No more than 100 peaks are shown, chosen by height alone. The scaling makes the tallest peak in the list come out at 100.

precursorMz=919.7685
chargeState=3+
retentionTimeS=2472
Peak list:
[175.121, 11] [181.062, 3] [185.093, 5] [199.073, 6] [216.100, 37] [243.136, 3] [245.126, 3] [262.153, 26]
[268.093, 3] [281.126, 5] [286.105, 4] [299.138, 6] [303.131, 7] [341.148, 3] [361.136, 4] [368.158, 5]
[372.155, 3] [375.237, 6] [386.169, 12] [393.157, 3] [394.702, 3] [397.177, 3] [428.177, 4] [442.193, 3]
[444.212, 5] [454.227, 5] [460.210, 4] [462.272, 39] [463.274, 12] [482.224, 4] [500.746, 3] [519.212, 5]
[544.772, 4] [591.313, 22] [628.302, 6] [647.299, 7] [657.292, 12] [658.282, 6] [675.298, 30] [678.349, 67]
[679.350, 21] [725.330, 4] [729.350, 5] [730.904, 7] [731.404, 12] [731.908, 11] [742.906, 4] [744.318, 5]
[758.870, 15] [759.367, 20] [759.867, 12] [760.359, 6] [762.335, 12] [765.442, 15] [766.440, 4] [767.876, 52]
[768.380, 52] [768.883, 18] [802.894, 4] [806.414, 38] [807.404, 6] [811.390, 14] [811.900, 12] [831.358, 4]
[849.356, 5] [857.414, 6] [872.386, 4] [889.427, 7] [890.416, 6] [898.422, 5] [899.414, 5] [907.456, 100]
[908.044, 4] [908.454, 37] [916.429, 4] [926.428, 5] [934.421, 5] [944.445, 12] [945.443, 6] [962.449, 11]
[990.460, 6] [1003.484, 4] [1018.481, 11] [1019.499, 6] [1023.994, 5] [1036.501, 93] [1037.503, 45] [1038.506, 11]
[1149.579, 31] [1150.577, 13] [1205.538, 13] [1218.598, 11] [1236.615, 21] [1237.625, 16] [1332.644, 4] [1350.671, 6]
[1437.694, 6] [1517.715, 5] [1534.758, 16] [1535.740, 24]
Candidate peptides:
#1 SQSSEGVSSLSSSPSNSLETQSQ(deam)SLSR [almost certain, 99%]
Theoretical neutral mass: 2756.2584 Da; Matched intensity: 83%; Protein match: Ubiquitin conjugation factor E4 B (UBE4B, O95155); Location: 76-102; Residues whose order the peaks leave open: S1-Q2, S4-E5, G6-V7
Ion assignments: y1 (175.121), int SP (185.093), b2-NH3 (199.073), b2 (216.100), int LE (243.136), y2-NH3 (245.126), y2 (262.153), int PSN-H2O (281.126), b3-NH3 (286.105), int PSN (299.138), b3 (303.131), int SSEG (361.136), b4-H2O (372.155), y3 (375.237), int SPSN (386.169), y7-H2O^2+ (394.702), int NSLE (444.212), y8^2+ (454.227), y4 (462.272), y4 iso1 (463.274), b5 (519.212), y5 (591.313), int PSNSLE (628.302), b7-H2O (657.292), b7-NH3 (658.282), b7 (675.298), y6 (678.349), y6 iso1 (679.350), b8-H2O (744.318), y14-H2O^2+ (758.870), y14-NH3^2+ (759.367), y14-NH3^2+ iso1 (759.867), b8 (762.335), y14^2+ (767.876), y14^2+ iso1 (768.380), y14^2+ iso2 (768.883), y7 (806.414), y15^2+ (811.390), b9-H2O (831.358), b9 (849.356), y8-NH3 (890.416), y17^2+ (898.422), y8 (907.456), y8 iso1 (908.454), b10-H2O (944.445), b10-H2O iso1 (945.443), b10 (962.449), y9-H2O (1018.481), y9 (1036.501), y9 iso1 (1037.503), y9 iso2 (1038.506), y10 (1149.579), y10 iso1 (1150.577), b13-H2O (1205.538), y11-H2O (1218.598), y11 (1236.615), y11 iso1 (1237.625), y12-H2O (1332.644), y12 (1350.671), y13 (1437.694), y14-NH3 (1517.715), y14 (1534.758)

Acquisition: The sample originates from Homo sapiens. Peptides were produced with trypsin as the protease. The spectra were recorded with HCD fragmentation.